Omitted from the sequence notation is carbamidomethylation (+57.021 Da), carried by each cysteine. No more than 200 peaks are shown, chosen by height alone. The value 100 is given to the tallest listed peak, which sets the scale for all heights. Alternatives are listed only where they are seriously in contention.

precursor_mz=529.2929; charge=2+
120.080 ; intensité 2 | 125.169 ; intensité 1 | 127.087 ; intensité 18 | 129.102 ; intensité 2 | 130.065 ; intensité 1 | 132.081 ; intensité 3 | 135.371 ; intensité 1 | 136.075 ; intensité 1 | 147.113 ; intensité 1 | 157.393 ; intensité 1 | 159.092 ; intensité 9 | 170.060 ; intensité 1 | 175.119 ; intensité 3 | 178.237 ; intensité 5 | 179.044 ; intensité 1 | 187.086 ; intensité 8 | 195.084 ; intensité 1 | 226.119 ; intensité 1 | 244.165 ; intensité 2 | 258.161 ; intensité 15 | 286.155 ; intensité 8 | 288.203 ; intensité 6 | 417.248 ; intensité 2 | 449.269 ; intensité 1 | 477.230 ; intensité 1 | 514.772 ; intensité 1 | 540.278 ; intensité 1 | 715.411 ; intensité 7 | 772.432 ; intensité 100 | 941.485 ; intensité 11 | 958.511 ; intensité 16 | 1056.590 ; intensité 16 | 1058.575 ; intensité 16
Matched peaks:
y1 +R 175.119
y2 +I 288.203
y3 +E 417.248
y6 +GQL 715.411
y7 +G 772.432
y8 +W 958.511
b2 +VW 286.155
y8-NH3 941.485
a2 258.161
imm W 159.092
Proposed sequence: VWGGQLEIR (99%)
Modifications: none; Formula: C48H76N14O13; Error: -0.4 ppm; Explained intensity: 66%; Bond coverage: 6 of 8; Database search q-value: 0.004; Source protein: ubiquitinyl hydrolase 1 (LOC113493448, A0A7E5VG09); Order not fixed by the main ion series: G4-L6

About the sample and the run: The study's record names Spodoptera frugiperda and Trichoplusia ni. Recorded for this sample: strain: High Five; material: cells; extract: tryptic peptides, high pH reversed-phase prefractionated; method: MaxQuant Andromeda peak list, HCD FTMS. The proteins underwent trypsin digestion. The peak lists were processed by MaxQuant, which moves fragments of known charge to their 1+ m/z.